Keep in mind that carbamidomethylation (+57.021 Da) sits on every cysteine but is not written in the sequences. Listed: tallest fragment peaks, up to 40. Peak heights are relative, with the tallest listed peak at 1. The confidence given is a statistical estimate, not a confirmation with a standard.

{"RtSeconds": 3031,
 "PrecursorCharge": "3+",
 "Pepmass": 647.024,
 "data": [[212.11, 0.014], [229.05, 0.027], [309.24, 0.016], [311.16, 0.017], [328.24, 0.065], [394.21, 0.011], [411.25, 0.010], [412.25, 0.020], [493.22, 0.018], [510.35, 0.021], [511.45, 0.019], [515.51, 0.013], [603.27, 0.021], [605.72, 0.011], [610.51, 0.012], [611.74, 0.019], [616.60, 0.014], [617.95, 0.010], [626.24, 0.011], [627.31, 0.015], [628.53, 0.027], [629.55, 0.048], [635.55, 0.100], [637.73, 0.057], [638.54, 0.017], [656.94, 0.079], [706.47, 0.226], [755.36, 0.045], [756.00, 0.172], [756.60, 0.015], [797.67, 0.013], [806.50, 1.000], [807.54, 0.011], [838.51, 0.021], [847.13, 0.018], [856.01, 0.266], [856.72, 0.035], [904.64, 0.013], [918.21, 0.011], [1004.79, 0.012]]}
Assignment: NNVTVVPNSNINK[Label:13C(6)15N(2)]VEPGK[Label:13C(6)15N(2)], very strong, 99%
Modifications: a heavy SILAC label on K13 and a heavy SILAC label on K18; Molecular formula: C70[13C]12H139N21[15N]4O28; Monoisotopic mass: 1938.0505 Da; Intensity explained: 63%; Bond coverage: 5 of 17; From protein: Type II NADH:quinone oxidoreductase (NWMN_0809, A0A0H3K7R5); Position in protein: 196-213; Taxon: Staphylococcus aureus; Observed mass: 1938.050 Da
Peak identities:
y12 2+: 656.94
y14 2+: 756.00
y15 2+: 806.50
b2: 229.05
b3: 328.24
b8: 838.51
b5-H2O: 510.35
y13 2+ or b7-H2O: 706.47

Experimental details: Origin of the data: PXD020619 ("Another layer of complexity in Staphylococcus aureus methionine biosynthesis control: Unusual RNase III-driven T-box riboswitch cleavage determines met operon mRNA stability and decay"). The origin of the sample is Staphylococcus aureus subsp. aureus str. Newman. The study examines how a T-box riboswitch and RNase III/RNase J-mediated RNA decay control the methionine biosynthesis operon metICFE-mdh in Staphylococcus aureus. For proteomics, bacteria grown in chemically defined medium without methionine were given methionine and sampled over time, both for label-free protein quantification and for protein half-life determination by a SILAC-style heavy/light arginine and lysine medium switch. Digestion protease: trypsin. Fragmentation used: CID. Fragment masses are of low resolution, good to about 0.5 m/z.